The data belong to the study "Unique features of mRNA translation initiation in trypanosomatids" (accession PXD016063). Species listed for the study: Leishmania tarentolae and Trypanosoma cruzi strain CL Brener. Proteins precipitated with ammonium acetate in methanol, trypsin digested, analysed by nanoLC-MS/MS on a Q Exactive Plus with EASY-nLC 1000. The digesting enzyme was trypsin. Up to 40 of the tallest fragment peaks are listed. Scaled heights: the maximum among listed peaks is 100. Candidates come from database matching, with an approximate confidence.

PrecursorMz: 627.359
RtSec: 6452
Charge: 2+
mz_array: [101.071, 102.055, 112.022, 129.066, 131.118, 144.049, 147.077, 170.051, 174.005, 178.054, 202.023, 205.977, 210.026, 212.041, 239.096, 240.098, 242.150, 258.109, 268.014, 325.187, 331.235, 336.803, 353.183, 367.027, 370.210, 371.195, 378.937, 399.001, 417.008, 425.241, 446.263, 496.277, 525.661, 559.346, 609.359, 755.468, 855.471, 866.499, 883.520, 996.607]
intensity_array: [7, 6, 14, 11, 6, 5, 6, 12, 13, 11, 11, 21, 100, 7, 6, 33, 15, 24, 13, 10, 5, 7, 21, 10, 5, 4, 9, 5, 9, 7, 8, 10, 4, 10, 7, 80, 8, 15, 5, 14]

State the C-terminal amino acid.
Lysine, K.

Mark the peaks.
y3 +ALK (331.24), y4 +D (446.26), y5 +L (559.35), y7 +PV (755.47), y8 +Q (883.52), y9 +L (996.61), b2 +EQ (258.11), b3 +L (371.20), y8-NH3 (866.50), b2-H2O (240.10), b3-H2O (353.18), a1 (102.06), int QPV (325.19), int QLQ (370.21), int PVLD (425.24), int PVLDA (496.28), int PVLDAL (609.36), immonium Q (101.07)

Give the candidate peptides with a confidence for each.
- EQLQPVLDALK (high)